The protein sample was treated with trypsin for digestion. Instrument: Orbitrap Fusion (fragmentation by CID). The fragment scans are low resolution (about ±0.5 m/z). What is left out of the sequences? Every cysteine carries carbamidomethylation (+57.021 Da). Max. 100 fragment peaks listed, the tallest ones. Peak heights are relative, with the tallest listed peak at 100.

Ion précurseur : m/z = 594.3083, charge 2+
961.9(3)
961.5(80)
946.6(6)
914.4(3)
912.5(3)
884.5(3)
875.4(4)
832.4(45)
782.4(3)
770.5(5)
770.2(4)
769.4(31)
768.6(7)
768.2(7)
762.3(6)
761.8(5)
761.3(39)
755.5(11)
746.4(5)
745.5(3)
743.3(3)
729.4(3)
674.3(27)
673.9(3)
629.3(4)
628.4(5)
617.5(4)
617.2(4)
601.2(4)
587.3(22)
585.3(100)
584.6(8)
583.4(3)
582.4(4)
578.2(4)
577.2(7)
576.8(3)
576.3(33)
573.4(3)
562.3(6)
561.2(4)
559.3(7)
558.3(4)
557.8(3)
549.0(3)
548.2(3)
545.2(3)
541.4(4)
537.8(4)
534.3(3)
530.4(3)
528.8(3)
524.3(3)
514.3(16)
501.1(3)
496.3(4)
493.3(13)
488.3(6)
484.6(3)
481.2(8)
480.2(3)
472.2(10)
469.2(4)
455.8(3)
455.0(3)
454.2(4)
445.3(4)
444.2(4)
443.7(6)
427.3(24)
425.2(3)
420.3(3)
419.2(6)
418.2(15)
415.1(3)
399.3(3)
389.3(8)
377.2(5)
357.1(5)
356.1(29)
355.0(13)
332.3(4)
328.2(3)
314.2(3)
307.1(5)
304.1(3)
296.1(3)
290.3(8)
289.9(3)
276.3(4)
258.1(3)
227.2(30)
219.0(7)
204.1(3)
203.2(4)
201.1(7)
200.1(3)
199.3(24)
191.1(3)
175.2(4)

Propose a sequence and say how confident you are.
1. LLEASSPDVEK 99%

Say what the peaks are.
mz,ion
199.3,a2
227.2,b2
258.1,y2-H2O
276.3,y2
356.1,b3
357.1,b3 isotope
427.3,b4
472.2,y4-H2O or y9-H2O^2
496.3,b5-H2O
514.3,b5
585.3,precursor-H2O^2
587.3,y5
674.3,y6
761.3,y7
832.4,y8
912.5,b9
961.5,y9

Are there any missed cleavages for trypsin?
None were missed.

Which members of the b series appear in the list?
b2, b3, b4, b5 and b9.

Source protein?
NACHT domain-containing protein (AB1Y20_011556, A0AB34IIW4), residues 1113 to 1123.

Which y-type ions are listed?
y2, y5, y6, y7, y8 and y9.